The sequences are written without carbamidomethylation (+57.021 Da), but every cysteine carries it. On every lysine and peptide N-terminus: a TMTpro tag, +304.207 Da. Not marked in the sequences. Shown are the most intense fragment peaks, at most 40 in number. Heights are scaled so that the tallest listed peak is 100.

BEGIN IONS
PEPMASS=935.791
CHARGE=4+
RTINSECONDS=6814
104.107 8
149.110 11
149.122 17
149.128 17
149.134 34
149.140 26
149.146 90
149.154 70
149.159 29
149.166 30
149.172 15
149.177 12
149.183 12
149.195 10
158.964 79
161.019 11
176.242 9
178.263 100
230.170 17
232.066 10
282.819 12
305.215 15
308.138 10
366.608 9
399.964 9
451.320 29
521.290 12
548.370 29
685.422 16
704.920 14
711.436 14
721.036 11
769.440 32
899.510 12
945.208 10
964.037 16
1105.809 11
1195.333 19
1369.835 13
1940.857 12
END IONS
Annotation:
- y1, 451.32
- y2, 548.37
- y3, 711.44
- y6, 1369.84
- y6++, 685.42
- b2, 521.29
- b7++, 704.92
- b8++, 769.44
- b10++, 899.51
- b11++, 964.04
- whole tag, 305.22
Top hit: TDVNKIEEFLEETLTPEKYPK
Confidence in the match: 0.90
Modifications: only the fixed ones
Monoisotopic mass: 3739.1078 Da
Bonds covered: 9 of 20
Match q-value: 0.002

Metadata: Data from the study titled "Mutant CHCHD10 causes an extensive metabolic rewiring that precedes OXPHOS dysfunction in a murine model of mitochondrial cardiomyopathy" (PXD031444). Source species: Mus musculus. The sample: material: heart. Peptides were generated by digestion with trypsin. Measured on Orbitrap Fusion Lumos (HCD).